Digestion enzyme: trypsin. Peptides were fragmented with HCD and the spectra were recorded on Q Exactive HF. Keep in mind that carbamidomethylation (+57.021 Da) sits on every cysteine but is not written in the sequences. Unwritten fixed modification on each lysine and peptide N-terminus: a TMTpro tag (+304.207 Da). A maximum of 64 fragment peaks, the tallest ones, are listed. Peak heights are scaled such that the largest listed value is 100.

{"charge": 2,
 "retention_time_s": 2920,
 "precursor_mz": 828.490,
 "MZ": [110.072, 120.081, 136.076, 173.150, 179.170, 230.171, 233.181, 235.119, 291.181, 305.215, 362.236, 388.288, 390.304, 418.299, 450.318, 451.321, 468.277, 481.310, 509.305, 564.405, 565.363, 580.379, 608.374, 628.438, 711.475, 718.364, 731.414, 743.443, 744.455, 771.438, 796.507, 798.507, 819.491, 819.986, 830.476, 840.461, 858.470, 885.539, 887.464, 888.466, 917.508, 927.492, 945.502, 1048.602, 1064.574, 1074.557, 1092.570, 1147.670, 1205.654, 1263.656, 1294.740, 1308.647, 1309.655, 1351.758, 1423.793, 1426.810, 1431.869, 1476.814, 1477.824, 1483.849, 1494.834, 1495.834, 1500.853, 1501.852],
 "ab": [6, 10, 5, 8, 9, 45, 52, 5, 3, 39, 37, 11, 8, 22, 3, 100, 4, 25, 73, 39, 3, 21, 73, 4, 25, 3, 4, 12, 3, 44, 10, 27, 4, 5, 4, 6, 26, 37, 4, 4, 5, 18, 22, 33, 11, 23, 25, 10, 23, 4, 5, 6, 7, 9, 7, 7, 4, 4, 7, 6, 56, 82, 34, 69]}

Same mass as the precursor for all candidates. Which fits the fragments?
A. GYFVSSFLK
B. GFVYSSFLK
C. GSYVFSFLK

GFVYSSFLK, candidate B. Totals of matched b and y ions: 12 for A, 16 for B and 10 for C.

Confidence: very high, 99%
Ions assigned: 120.08 = Imm-F; 136.08 = Imm-Y; 305.22 = tag ion; 362.24 = b1; 451.32 = y1; 481.31 = a2; 509.31 = b2; 564.41 = y2; 580.38 = a3; 608.37 = b3; 711.48 = y3; 743.44 = a4; 771.44 = b4; 798.51 = y4; 830.48 = a5; 840.46 = b5-H2O; 858.47 = b5; 885.54 = y5; 917.51 = a6; 927.49 = b6-H2O; 945.50 = b6; 1048.60 = y6; 1064.57 = a7; 1074.56 = b7-H2O; 1092.57 = b7; 1147.67 = y7; 1205.65 = b8; 1294.74 = y8